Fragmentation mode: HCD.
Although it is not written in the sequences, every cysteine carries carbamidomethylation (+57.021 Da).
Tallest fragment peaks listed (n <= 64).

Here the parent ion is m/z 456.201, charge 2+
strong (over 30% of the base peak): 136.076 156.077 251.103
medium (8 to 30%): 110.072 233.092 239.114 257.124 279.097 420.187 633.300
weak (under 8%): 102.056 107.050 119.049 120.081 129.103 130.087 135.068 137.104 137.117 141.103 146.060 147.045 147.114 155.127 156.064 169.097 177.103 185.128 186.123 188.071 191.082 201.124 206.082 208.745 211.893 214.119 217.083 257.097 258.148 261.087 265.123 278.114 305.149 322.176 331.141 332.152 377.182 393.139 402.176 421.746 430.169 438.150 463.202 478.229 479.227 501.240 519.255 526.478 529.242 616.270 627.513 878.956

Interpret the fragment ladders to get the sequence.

The precursor m/z of 456.201 at charge 2+ translates to a neutral mass of 910.387 Da.

The y-ion series, read from the C-terminus, with a start of 19.018 (water plus a proton):
y1 156.077: +137.059 = H
y2 257.124: +101.047 = T
y3 420.187: +163.063 = Y
y4 519.255: +99.068 = V
y5 633.300: +114.045 = N
From the last y ion up to MH+: 278.09 = a gap that fits D + Y, or F + M, or M + M(+15.99) (order open)

Stepping through the b ions from the N-terminus, beginning from a proton (1.007):
b2 279.097: +278.090 = a gap that fits D + Y, or F + M, or M + M(+15.99) (order open)
b3 393.139: +114.042 = N

These steps get as far as <gap 278.090>NVYTH, leaving the gaps open.

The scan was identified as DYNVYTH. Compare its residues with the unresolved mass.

278.090 Da is DY, whose residues add up to 278.090.
Its calculated mass is 910.382 Da, and the precursor gives 910.387.

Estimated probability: 98%
Fragment matches: 110.072 [immonium H] | 136.076 [immonium Y] | 156.077 [y1] | 186.123 [internal NV-CO] | 214.119 [internal NV] | 239.114 [y2-H2O] | 251.103 [a2] | 257.124 [y2] | 261.087 [b2-H2O] | 278.114 [internal YN] | 279.097 [b2] | 377.182 [internal YNV] | 393.139 [b3] | 402.176 [y3-H2O] | 420.187 [y3] | 478.229 [internal NVYT] | 501.240 [y4-H2O] | 519.255 [y4] | 616.270 [y5-NH3] | 633.300 [y5]